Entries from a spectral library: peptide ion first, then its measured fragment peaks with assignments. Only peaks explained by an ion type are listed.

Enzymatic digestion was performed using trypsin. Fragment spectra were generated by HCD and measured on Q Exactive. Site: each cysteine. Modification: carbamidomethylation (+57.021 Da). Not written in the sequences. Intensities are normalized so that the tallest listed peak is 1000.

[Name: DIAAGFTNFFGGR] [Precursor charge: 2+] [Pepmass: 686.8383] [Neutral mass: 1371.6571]
120.0810 <400> (immonium F)
175.1189 <295> (y1+)
201.1233 <1000> (a2+)
229.1183 <605> (b2+)
289.1615 <94> (y3+)
300.1555 <208> (b3+)
436.2301 <127> (y4+)
583.2991 <86> (y5+)
697.3424 <114> (y6+)
798.3916 <173> (y7+)
945.4622 <135> (y8+)
1002.4745 <484> (y9+)
1073.5106 <258> (y10+)
1144.5472 <237> (y11+)
How sure: secure, 99%

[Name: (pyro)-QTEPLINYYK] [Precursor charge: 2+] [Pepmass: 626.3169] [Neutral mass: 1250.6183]
129.1025 <936> (y1-H2O+)
130.0866 <587> (y1-NH3+)
136.0760 <1000> (immonium Y)
147.1131 <789> (y1+)
185.0924 <293> (a2+)
195.0765 <332> (b2-H2O+)
213.0871 <228> (b2+)
310.1766 <838> (y2+)
391.1985 <267> (INY internal)
438.2710 <177> (PLIN internal)
439.1828 <545> (b4+)
441.1803 <307> (NYY internal)
455.7571 <227> (y7++)
473.2414 <286> (y3+)
587.2832 <860> (y4+)
700.3685 <782> (y5+)
813.4471 <476> (y6+)
910.4979 <567> (y7+)
How sure: secure, 99%

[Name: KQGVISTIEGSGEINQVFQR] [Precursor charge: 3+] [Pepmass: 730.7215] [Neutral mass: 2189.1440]
120.0812 <1000> (immonium F)
175.1188 <447> (y1+)
297.1560 <166> (b3-NH3+)
303.1774 <220> (y2+)
450.2481 <518> (y3+)
549.3083 <238> (y4+)
714.4240 <225> (b7+)
791.4169 <507> (y6+)
827.4959 <200> (b8+)
904.5031 <262> (y7+)
1090.5662 <182> (y9+)
1234.6018 <149> (y11+)
How sure: secure, 99%

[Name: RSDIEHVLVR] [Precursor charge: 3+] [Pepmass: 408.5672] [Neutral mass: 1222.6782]
158.0926 <261> (y1-NH3+)
175.1192 <995> (y1+)
257.1617 <199> (y2-NH3+)
274.1876 <195> (y2+)
312.2012 <153> (y5++)
359.1676 <1000> (b3+)
369.6796 <288> (b6++)
387.2718 <870> (y3+)
472.2515 <338> (b4+)
486.3408 <879> (y4+)
573.2983 <330> (a5+)
601.2948 <952> (b5+)
623.3992 <219> (y5+)
How sure: secure, 99%

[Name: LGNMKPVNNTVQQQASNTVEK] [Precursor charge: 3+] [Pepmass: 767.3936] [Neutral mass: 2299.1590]
129.1024 <1000> (y1-H2O+)
130.0863 <344> (y1-NH3+)
147.1131 <334> (y1+)
171.1133 <270> (b2+)
257.1244 <348> (QQ internal)
258.1459 <451> (y2-H2O+)
276.1553 <440> (y2+)
285.1555 <893> (b3+)
311.1714 <239> (PVN internal)
375.2255 <348> (y3+)
388.2016 <202> (a4+)
416.1975 <258> (b4+)
527.2672 <297> (b5-NH3+)
544.2952 <342> (b5+)
590.3132 <358> (y5+)
677.3495 <851> (y6+)
740.4224 <312> (b7+)
748.3840 <979> (y7+)
854.4572 <291> (b8+)
859.4174 <402> (y8-NH3+)
876.4430 <533> (y8+)
987.4751 <448> (y9-NH3+)
1004.5007 <514> (y9+)
1051.5336 <257> (b10-H2O+)
1069.5480 <203> (b10+)
1115.5347 <904> (y10-NH3+)
1132.5594 <849> (y10+)
1168.6089 <264> (b11+)
How sure: secure, 99%

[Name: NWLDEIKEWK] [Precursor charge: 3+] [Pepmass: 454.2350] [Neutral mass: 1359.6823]
129.1024 <1000> (y1-H2O+)
130.0862 <357> (y1-NH3+)
147.1131 <591> (y1+)
159.0919 <713> (immonium W)
273.1355 <292> (a2+)
333.1913 <529> (y2+)
444.2238 <230> (y3-H2O+)
462.2353 <221> (y3+)
590.3312 <225> (y4+)
703.4125 <160> (y5+)
947.4887 <211> (y7+)
How sure: secure, 99%